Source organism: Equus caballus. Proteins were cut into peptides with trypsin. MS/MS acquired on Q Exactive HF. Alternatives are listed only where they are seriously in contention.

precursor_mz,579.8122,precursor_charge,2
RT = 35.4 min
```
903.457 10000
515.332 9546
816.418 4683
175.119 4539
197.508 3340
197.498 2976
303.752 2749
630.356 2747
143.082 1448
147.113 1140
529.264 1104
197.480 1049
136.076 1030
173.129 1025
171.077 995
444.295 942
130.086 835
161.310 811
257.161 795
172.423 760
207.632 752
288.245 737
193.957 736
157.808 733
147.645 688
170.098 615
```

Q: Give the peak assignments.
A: [(175.119, "y1"), (444.295, "y4"), (515.332, "y5"), (630.356, "y6"), (816.418, "y8"), (903.457, "y9"), (143.082, "b2"), (529.264, "b6"), (257.161, "y2-NH3")]

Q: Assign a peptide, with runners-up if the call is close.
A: AAISGEN(deam)AGLVR, probability 0.99

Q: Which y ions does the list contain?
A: y1, y4, y5, y6, y8 and y9.